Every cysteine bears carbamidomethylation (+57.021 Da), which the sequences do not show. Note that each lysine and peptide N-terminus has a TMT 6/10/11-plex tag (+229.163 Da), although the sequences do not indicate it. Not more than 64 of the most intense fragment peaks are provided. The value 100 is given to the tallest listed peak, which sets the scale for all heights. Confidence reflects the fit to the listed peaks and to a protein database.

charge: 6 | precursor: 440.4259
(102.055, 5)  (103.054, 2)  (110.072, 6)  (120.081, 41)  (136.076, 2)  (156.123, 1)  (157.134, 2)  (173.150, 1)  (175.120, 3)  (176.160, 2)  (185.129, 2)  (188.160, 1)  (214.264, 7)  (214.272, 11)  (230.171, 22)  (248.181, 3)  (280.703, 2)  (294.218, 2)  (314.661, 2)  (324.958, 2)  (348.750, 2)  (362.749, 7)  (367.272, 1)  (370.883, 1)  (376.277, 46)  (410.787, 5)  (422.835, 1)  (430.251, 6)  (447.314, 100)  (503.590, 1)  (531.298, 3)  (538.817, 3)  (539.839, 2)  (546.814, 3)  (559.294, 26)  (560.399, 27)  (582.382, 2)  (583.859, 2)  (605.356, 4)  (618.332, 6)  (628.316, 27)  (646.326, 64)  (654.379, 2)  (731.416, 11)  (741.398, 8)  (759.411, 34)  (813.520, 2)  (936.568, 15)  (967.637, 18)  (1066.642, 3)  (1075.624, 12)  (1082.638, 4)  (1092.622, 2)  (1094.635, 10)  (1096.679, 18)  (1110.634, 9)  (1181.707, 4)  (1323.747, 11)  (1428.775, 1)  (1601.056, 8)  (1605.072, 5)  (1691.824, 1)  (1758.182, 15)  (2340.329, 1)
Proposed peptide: KHPDSSVNFAEFSKK
P(correct): 99%
Modifications: only the fixed ones; Calculated mass: 2636.5098 Da; Mass error: +0.7 ppm; Bond coverage: 11 of 14; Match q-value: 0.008; Protein match: High mobility group protein B2 (HMGB2, P26583); Protein positions: 30-44; Measured neutral mass: 2636.512 Da; Order taken from the database: P3-D4, F9-A10
Peaks accounted for: 376.277 y1, 120.081 Imm-F, 230.171 cleaved tag, 967.637 y4, 1096.679 y5, 936.568 b4, 1323.747 b8, 1110.634 b6, 362.749 b2(2+), 110.072 Imm-H, 410.787 y3(2+), 102.055 Imm-E, 605.356 b7(2+), 1082.638 a6, 546.814 b6-18(2+), 539.839 y5-18(2+), 1092.622 b6-18, 294.218 b1(2+), 367.272 y2(2+), 370.883 b6(3+)

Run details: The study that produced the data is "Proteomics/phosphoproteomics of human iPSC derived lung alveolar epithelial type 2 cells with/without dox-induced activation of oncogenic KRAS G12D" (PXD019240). The sample derives from Homo sapiens. Sample conditions: strain: iPSC line with NKX2-1 GFP and SFTPC tdTomato reporters; material: iPSC-derived alveolar epithelial type 2 cells; genotype: doxycycline-inducible KRAS G12D in AAVS1; extract: whole proteome; tmt mix: doxycycline vs vehicle. Proteins were proteolysed with trypsin. Which instrument? Q Exactive HF-X. Multiply charged fragments may be listed at their singly charged m/z, since the data were charge-deconvoluted.